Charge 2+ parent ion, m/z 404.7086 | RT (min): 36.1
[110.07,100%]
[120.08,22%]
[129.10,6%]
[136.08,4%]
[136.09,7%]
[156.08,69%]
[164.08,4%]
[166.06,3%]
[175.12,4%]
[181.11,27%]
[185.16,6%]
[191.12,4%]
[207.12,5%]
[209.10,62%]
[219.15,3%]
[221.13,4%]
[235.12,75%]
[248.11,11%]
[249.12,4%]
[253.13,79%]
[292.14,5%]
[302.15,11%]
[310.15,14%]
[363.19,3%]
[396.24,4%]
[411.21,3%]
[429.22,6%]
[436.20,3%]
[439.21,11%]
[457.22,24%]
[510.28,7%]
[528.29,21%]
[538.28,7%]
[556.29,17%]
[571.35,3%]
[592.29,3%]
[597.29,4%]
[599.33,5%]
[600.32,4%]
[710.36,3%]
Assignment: HATFVPH [probable]
Theoretical neutral mass: 807.4028 Da | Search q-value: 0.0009 | Measured neutral mass: 807.403 Da | Cleavage: one end was not made by the enzyme | Order not shown by the fragments: H1-A2
Fragment annotation: 110.07 (imm. H) | 120.08 (imm. F) | 156.08 (y1) | 181.11 (a2) | 209.10 (b2) | 221.13 (internal TF-28) | 235.12 (y2-18) | 249.12 (internal TF) | 253.13 (y2) | 292.14 (b3-18) | 310.15 (b3) | 429.22 (a4) | 439.21 (b4-18) | 457.22 (b4) | 528.29 (a5) | 538.28 (b5-18) | 556.29 (b5) | 600.32 (y5)

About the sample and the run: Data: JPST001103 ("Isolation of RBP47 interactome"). The analysed material came from Arabidopsis thaliana. The study asks whether the stress granule protein TSN acts as a scaffold for stress granule composition in Arabidopsis. GFP-RBP47 protein complexes were immunoprecipitated from leaves of wild-type and tsn1 tsn2 double knockout plants under normal (23°C) or heat stress (39°C, 60 min) conditions. Free-GFP plants were the control, with two biological replicates. For digestion, trypsin was used. The spectra were recorded on LTQ Orbitrap.